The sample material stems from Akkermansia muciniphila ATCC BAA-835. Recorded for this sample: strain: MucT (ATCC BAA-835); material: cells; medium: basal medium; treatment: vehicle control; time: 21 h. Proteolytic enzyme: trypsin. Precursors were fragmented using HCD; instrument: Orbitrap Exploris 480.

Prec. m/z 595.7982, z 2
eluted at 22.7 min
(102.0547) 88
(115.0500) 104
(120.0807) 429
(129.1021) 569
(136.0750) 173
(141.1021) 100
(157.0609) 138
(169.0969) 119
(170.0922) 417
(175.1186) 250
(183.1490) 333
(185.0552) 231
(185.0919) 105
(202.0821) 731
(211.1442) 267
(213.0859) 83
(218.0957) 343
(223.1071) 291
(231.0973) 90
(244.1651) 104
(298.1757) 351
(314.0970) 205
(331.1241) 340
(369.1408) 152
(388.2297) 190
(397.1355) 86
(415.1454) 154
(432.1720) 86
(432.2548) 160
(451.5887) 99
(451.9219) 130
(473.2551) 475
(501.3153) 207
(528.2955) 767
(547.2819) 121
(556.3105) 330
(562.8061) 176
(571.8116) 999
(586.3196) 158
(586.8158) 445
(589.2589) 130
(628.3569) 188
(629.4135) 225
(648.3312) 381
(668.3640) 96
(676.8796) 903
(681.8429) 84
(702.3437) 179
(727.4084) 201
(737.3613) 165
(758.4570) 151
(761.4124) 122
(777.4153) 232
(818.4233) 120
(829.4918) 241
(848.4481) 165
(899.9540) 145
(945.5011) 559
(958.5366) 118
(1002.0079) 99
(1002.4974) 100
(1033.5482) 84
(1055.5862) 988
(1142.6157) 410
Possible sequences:
- NMPAYEQLPK (confidence 90%)
Modified residues: none
Monoisotopic mass: 1189.5801 Da
Precursor error: +1.4 ppm
Share of listed intensity explained: 16%
Bond coverage: 4 of 9
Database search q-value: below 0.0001
Residues whose order the peaks leave open: N1-M2, Y5-L8, P9-K10
Fragment matches: y_2 244.1651, y_6 777.4153, y_7 848.4481, y_8 945.5011, y_8^2+ 473.2551, y_1-H2O 129.1021, a_2 218.0957, imm(E) 102.0547, imm(Y) 136.0750
Probable second peptide in the scan: SNETPLSPEAEKLAAAR, charge 3, m/z 595.31; its peaks: y_1 175.1186, b_2 202.0821, b_3 331.1241, y_4 388.2297, b_4 432.1720, y_5 501.3153, y_8 829.4918, y_10 1055.5862, y_11 1142.6157